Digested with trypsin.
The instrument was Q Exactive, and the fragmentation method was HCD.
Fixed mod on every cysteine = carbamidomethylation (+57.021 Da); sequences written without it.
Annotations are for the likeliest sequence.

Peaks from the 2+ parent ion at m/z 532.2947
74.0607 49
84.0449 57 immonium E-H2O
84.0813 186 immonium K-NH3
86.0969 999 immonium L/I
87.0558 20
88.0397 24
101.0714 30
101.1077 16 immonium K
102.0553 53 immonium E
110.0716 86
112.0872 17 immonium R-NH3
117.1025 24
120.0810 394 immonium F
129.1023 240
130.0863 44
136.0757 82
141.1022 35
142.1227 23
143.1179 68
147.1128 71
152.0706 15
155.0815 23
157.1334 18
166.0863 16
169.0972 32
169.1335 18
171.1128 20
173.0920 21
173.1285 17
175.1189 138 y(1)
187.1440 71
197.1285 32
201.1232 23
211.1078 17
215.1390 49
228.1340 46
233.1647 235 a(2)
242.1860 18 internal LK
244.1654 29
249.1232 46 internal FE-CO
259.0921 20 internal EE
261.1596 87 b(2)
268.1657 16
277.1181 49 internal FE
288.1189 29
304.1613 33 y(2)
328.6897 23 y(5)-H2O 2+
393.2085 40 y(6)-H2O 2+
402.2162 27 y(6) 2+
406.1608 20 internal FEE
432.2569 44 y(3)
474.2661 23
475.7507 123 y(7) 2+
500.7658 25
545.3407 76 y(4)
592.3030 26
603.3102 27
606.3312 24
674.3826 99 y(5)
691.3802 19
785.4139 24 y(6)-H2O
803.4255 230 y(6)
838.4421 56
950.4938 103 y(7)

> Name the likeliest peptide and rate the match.
IFEELKER
Probability correct: 0.99

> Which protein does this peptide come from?
UDP-4-keto-6-deoxy-N-acetylglucosamine 4-aminotransferase (Cthe_2221, A3DHJ4, Acetivibrio thermocellus), residues 315 to 322.

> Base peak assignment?
m/z 86.0969 represents immonium L/I, namely the immonium ion of leucine or isoleucine.

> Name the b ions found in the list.
b2.

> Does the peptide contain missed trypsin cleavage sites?
1, on the C-terminal side of K6.